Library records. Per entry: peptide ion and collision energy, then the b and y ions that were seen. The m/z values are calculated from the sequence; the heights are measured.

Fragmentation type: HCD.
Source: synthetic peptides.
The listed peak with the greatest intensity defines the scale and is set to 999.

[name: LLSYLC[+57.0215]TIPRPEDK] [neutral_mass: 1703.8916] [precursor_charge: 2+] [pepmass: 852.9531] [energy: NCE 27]
M/Z, Relative intensity, Annotation
147.113, 70, y1
227.175, 210, b2
262.140, 70, y2
314.207, 130, b3
477.271, 190, b4
478.264, 20, y8²⁺
488.235, 110, y4
558.279, 40, y9²⁺
590.355, 90, b5
614.821, 100, y10²⁺
644.336, 50, y5
696.353, 170, y11²⁺
722.387, 20, b12²⁺
739.869, 639, y12²⁺
741.389, 999, y6
750.385, 30, b6
796.411, 130, y13²⁺
851.433, 80, b7
854.473, 180, y7
955.521, 310, y8
964.517, 30, b8
1115.551, 669, y9
1217.671, 70, b10
1228.635, 320, y10
1391.699, 100, y11
1443.766, 60, b12
1478.731, 250, y12
1558.793, 30, b13

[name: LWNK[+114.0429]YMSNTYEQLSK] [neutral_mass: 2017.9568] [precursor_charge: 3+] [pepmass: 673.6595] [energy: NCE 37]
M/Z, Relative intensity, Annotation
147.113, 969, y1
234.145, 899, y2
300.171, 889, b2
347.229, 749, y3
475.287, 659, y4
576.269, 190, b8²⁺
604.330, 929, y5
656.351, 360, b4
767.393, 999, y6
819.415, 240, b5
868.441, 649, y7
982.484, 270, y8
1069.516, 559, y9
1200.557, 230, y10

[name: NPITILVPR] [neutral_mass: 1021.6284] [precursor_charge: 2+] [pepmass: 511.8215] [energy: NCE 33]
M/Z, Relative intensity, Annotation
175.119, 999, y1
212.103, 60, b2
272.172, 100, y2
325.187, 150, b3
371.240, 130, y3
426.235, 20, b4
454.800, 50, y8²⁺
484.324, 440, y4
597.408, 220, y5
698.456, 689, y6
811.540, 180, y7
908.593, 20, y8

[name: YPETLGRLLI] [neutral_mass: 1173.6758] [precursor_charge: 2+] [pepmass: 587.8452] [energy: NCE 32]
M/Z, Relative intensity, Annotation
132.102, 70, y1
245.186, 40, y2
261.123, 200, b2
390.166, 100, b3
409.214, 50, b7²⁺
465.756, 80, b8²⁺
491.214, 30, b4
506.314, 999, y9²⁺
514.371, 20, y4
522.298, 60, b9²⁺
571.393, 410, y5
684.477, 380, y6
785.524, 909, y7
817.420, 30, b7
914.567, 879, y8
930.504, 50, b8
1011.620, 360, y9
1043.588, 30, b9

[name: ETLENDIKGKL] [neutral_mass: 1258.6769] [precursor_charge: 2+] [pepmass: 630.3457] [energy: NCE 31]
M/Z, Relative intensity, Annotation
132.102, 220, y1
231.098, 470, b2
260.197, 230, y2
317.218, 500, y3
445.313, 859, y4
458.759, 220, y8²⁺
515.301, 430, y9²⁺
558.397, 280, y5
564.798, 240, b10²⁺
673.424, 310, y6
787.467, 829, y7
916.510, 999, y8
1029.594, 509, y9